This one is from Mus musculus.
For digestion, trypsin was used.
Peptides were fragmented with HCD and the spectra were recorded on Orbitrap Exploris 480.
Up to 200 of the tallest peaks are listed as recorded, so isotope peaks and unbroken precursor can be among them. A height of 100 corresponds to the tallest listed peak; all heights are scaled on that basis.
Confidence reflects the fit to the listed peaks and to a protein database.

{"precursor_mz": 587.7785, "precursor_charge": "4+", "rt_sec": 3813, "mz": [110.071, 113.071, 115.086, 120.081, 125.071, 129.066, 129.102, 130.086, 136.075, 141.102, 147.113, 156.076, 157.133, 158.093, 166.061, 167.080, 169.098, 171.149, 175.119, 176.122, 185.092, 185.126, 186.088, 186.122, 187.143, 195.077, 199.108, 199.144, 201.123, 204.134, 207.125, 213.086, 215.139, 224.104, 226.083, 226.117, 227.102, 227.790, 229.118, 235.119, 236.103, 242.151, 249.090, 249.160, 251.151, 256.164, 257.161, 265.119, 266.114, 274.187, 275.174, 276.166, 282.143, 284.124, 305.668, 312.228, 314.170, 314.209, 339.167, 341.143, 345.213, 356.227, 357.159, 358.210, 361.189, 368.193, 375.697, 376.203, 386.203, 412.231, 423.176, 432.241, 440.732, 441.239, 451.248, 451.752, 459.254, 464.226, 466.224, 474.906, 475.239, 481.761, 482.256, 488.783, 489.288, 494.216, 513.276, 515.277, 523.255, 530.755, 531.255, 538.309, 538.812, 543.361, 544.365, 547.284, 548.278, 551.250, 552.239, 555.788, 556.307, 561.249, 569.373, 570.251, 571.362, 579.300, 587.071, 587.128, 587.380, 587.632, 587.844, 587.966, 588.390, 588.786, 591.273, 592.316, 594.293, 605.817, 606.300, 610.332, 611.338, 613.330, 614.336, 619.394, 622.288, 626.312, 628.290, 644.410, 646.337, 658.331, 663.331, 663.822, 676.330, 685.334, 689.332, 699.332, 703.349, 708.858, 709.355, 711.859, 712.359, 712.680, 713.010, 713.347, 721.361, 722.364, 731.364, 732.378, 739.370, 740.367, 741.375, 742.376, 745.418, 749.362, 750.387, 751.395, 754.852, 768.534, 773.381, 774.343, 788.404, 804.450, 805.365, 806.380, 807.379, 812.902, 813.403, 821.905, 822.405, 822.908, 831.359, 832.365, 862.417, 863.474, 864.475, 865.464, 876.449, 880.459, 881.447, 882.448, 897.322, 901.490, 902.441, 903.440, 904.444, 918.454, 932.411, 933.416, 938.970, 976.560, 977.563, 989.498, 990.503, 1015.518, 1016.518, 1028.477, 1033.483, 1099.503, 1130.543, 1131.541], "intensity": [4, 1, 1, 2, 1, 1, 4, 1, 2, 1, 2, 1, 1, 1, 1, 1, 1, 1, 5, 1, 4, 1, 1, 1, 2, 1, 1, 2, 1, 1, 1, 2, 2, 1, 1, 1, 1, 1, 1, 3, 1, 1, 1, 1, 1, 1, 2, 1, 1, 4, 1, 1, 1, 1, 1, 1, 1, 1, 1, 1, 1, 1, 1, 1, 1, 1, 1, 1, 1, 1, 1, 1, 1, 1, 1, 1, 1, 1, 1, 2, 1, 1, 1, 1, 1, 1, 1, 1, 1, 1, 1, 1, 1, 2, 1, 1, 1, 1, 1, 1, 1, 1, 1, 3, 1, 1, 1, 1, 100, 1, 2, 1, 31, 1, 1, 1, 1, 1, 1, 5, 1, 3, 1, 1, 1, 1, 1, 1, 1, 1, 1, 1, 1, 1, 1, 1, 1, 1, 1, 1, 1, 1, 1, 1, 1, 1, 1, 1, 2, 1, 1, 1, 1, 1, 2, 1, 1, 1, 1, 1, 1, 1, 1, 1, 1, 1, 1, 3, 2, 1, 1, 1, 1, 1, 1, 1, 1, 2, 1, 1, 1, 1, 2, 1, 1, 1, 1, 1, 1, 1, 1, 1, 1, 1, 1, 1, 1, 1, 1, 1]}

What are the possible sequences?
DPAGMPHPETGKDLYEPTHGAK, confident

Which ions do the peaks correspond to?
610.332,y6+
129.102,y1-H2O+
185.092,a2+
110.071,imm(H)
821.905,y15++
822.405,y15++ M+1
213.086,b2+
136.075,imm(Y)
257.161,y3-H2O+
902.441,y8+
147.113,y1+
739.370,y7+
611.338,y6+ M+1
284.124,b3+
130.086,y1-NH3+
822.908,y15++ M+2
903.440,y8+ M+1
721.361,y7-H2O+
513.276,y5+
412.231,y4+
805.365,b15++
201.123,y2-NH3+
275.174,y3+
1130.543,y10+
1015.518,y9+
266.114,b3-H2O+
628.290,PETGKD internal
812.902,y15-H2O++
548.278,y15+++
341.143,b4+
713.347,y20+++ M+2
226.117,PAG internal
708.858,y13++
464.226,PTHGA internal
713.010,y20+++ M+1
626.312,y17+++
813.403,y15-H2O++ M+1
591.273,PAGMPH internal
904.444,y8+ M+2
305.668,y6++
709.355,y13++ M+1
1131.541,y10+ M+1
592.316,y6-H2O+
1028.477,b19-H2O++
1016.518,y9+ M+1
712.680,y20+++
722.364,y7-H2O+ M+1
938.970,y17++
357.159,PAGM internal
195.077,b2-H2O+
773.381,y14++
658.331,y12++
361.189,y7-H2O++
Apparently also in the isolation window: GALTGGYYDTR (2+), giving b2+ 129.066, y1+ 175.119, b3+ 242.151, y2+ 276.166, y6+ 774.343, y7+ 831.359, y8+ 932.411